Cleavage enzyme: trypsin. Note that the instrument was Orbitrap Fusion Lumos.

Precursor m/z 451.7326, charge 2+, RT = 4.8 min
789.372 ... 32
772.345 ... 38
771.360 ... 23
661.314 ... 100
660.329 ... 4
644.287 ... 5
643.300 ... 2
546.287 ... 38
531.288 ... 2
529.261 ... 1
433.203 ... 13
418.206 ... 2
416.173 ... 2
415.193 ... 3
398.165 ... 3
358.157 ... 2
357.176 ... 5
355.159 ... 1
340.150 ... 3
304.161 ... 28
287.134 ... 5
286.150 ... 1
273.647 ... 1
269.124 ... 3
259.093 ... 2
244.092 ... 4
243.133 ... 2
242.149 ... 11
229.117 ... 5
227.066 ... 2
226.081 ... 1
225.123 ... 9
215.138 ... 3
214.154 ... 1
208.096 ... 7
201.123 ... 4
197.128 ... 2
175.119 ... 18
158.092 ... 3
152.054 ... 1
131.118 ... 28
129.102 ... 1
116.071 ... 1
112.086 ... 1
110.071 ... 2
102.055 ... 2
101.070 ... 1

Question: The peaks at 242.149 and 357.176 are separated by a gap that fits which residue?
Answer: The difference is 115.027, which corresponds to aspartate (D), residue mass 115.027.

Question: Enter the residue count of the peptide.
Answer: 7 residues long.

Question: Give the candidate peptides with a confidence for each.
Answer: LQDIEER (prob. 85%); alternatively LQDLEER (prob. 15%)

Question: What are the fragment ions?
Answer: 175.12 = y1 +R; 304.16 = y2 +E; 433.20 = y3 +E; 546.29 = y4 +I; 273.65 = y4++; 661.31 = y5 +D; 789.37 = y6 +Q; 242.15 = b2 +LQ; 357.18 = b3 +D; 158.09 = y1-NH3; 286.15 = y2-H2O; 287.13 = y2-NH3; 415.19 = y3-H2O; 416.17 = y3-NH3; 529.26 = y4-NH3; 643.30 = y5-H2O; 644.29 = y5-NH3; 771.36 = y6-H2O; 772.35 = y6-NH3; 225.12 = b2-NH3; 340.15 = b3-NH3; 214.15 = a2; 201.12 = DI-CO internal; 215.14 = IE-CO internal; 229.12 = DI internal; 243.13 = IE internal; 244.09 = QD internal; 259.09 = EE internal; 358.16 = DIE internal; 101.07 = imm(Q); 102.06 = imm(E); 112.09 = imm(R-NH3)

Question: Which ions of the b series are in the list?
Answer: b2 and b3.

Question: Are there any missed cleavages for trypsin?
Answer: The peptide contains none.

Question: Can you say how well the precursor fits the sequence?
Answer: The computed m/z is 451.7325; the error is therefore +0.2 ppm.